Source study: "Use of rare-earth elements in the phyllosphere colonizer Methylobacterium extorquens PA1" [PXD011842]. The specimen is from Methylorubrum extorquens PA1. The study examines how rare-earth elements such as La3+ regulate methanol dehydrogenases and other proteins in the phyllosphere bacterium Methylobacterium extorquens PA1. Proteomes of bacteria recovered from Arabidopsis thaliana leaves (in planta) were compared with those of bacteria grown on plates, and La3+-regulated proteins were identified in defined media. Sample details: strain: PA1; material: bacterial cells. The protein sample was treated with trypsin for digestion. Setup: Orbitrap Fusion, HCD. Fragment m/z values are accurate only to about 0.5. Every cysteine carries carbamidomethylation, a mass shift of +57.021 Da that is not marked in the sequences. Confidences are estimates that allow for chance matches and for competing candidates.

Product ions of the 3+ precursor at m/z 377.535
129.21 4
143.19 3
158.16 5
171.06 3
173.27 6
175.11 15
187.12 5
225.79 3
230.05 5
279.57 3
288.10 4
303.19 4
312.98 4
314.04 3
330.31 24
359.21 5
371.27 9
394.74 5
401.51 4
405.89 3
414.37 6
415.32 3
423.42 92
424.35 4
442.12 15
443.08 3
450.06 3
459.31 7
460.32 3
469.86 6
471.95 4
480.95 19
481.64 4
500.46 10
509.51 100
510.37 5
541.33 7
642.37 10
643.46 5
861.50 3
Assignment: IGDGETVAGRR
How sure: secure
Mods: none
Elemental formula: C45H79N17O17
Calculated monoisotopic mass: 1129.5840 Da
Matched intensity: 76%
Bonds covered: 7 of 10
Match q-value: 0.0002
Residues the ladder does not order: T6-V7, A8-R10
Interpreted peaks: 143.19 a2, 171.06 b2, 175.11 y1, 330.31 y6(2+), 371.27 y3-17, 394.74 y7(2+), 423.42 y8(2+), 442.12 y4-17, 443.08 y4-17 isotope, 459.31 y4, 460.32 y4 isotope, 480.95 y9(2+), 500.46 y10-18(2+), 509.51 y10(2+), 642.37 y6-17, 643.46 y6-17 isotope